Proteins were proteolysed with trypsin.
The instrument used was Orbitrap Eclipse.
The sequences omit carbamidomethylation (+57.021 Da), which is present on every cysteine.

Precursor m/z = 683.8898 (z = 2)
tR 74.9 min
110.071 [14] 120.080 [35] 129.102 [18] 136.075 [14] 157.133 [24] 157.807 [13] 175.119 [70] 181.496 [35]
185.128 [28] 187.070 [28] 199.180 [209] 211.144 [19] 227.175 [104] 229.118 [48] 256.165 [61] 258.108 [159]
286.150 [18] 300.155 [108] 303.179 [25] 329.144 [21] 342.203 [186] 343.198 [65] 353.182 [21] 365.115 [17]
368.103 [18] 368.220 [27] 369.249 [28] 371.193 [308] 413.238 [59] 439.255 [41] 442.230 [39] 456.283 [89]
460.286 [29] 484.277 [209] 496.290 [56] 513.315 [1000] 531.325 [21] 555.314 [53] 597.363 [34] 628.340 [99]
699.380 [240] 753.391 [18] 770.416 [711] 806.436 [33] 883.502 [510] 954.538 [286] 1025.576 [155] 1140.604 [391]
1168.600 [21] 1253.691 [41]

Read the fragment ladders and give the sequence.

Converting the precursor at m/z 683.8898 (2+) to neutral mass gives 1365.765 Da.

y ladder from the C-terminus, baseline water + proton = 19.018:
y1 175.119: +156.101 = R
y2 303.179: +128.060 = Q
y4 513.315: +210.136 = tentatively L/I + P, order unknown
y5 628.340: +115.025 = D
y6 699.380: +71.040 = A
y7 770.416: +71.036 = A
y8 883.502: +113.086 = L/I
y9 954.538: +71.036 = A
y10 1025.576: +71.038 = A
y11 1140.604: +115.028 = D
y12 1253.691: +113.087 = L/I
Last y -> MH+ (whole peptide): 113.08 = L/I

Reading from the N-terminal end, the b series starts at a proton (1.007):
b2 227.175: +226.168 = maybe L/I + L/I
b3 342.203: +115.028 = D
b4 413.238: +71.035 = A
b5 484.277: +71.039 = A
b6 597.363: +113.086 = L/I

These steps get as far as LLDAALAAD(210.136 Da)QR, leaving the gaps open. L is written for L/I.

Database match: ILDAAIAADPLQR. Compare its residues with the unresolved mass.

210.136: PL, 210.137 by calculation
Peptide mass: 1365.762 Da (calculated).

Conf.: 99%
Annotation: y1+ +R at 175.119; y2+ +Q at 303.179; y4+ +PL at 513.315; y5+ +D at 628.340; y6+ +A at 699.380; y7+ +A at 770.416; y8+ +I at 883.502; y9+ +A at 954.538; y10+ +A at 1025.576; y11+ +D at 1140.604; y12+ +L at 1253.691; b2+ +IL at 227.175; b3+ +D at 342.203; b4+ +A at 413.238; b5+ +A at 484.277; b6+ +I at 597.363; y2-NH3+ at 286.150; y4-NH3+ at 496.290; y7-NH3+ at 753.391; a2+ at 199.180; a5+ at 456.283; internal-AI-CO at 157.133; internal-AI at 185.128; internal-DA at 187.070; internal-PL at 211.144; internal-LD at 229.118; internal-AAI at 256.165; internal-DAA at 258.108; internal-LDA at 300.155; internal-LDAA at 371.193